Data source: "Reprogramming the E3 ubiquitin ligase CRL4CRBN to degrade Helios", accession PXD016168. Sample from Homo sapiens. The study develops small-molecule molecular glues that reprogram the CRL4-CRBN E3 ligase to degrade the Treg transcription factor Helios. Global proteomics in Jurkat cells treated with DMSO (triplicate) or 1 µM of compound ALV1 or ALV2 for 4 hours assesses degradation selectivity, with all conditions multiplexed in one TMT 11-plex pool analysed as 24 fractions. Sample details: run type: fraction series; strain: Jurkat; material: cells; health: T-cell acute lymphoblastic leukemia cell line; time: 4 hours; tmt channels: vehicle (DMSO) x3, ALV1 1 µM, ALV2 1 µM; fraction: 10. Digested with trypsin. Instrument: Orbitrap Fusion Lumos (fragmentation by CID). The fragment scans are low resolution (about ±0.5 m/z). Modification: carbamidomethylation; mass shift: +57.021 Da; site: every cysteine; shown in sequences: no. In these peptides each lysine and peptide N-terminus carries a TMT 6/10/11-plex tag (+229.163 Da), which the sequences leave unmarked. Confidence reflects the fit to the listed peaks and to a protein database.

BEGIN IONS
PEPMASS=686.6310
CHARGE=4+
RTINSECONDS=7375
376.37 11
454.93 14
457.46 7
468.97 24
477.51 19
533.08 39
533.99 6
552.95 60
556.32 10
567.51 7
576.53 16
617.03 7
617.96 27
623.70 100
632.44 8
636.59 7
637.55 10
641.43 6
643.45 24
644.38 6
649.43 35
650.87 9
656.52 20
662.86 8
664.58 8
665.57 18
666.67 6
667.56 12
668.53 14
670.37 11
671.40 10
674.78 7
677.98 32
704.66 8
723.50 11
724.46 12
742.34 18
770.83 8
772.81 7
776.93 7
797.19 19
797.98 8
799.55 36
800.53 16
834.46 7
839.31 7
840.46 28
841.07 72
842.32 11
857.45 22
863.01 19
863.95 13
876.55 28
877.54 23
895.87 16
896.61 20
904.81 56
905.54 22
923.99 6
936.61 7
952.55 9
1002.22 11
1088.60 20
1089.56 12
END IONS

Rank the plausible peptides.
NLVSVGHQSFKPDMISQLER
Posterior probability: 99%
Other possibilities: none in contention

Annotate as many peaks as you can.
{"b2": 457.46, "b7++": 468.97, "b8++": 533.08, "b11+++": 552.95, "b3": 556.32, "b9++": 576.53, "b13+++": 623.70, "y5": 632.44, "b4": 643.45, "b4 isotope": 644.38, "y14+++ or b10++": 649.43, "y10++": 723.50, "b5-H2O": 724.46, "y11++": 797.19, "b6": 799.55, "b6 isotope": 800.53, "y12++": 840.46, "y7": 876.55, "y13++": 904.81, "b7": 936.61, "y9": 1088.60, "y9 isotope": 1089.56}

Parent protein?
Zinc finger protein 235 (ZNF235, Q14590), residues 43 to 62.

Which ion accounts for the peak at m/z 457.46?
For m/z 457.46, the assignment is b2: the first 2 residues (NL), charge 1+.

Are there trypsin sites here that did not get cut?
No missed cleavages.